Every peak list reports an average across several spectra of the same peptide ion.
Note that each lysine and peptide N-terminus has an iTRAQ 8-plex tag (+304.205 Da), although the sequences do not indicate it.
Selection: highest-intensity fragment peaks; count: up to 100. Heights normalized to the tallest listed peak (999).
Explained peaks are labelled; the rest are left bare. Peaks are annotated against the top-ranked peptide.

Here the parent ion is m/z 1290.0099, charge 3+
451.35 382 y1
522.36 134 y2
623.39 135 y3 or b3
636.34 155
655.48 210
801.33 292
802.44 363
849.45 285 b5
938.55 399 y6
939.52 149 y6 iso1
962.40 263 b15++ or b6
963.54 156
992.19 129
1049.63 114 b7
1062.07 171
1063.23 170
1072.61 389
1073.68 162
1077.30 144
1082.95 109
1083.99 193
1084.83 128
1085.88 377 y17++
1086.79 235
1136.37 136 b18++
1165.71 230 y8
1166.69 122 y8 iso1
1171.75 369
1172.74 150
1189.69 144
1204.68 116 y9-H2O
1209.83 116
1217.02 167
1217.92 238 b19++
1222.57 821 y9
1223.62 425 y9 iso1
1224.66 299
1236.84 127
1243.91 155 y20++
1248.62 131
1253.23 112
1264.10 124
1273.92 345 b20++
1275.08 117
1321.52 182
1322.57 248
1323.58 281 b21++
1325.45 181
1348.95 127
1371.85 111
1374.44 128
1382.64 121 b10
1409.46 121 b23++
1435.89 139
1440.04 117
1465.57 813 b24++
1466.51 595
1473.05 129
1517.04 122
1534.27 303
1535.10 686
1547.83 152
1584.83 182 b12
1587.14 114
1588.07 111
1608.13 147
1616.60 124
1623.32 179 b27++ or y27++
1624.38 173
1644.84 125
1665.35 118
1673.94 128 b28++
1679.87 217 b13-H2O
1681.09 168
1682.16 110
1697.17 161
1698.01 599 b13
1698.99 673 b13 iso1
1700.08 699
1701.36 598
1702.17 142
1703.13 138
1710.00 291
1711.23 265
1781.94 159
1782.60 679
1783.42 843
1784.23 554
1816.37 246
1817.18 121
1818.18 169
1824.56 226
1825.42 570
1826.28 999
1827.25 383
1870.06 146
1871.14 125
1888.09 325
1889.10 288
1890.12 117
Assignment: GFNLILSGEFDSLPEQ[+0.9840]AFYLVGNIDEATAK - low; alternatively GFNLILSGEFDSLPEQAFYLVGN[+0.9840]IDEATAK - low
Same sequence; the site is what is uncertain.
From protein: ATP synthase subunit beta, chloroplastic (atpB, P19366); Position in protein: 457-486

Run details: The sample was sourced from Arabidopsis thaliana. Peptide fragmentation: CID. Fragments were measured at unit resolution, so match them within 0.5 m/z.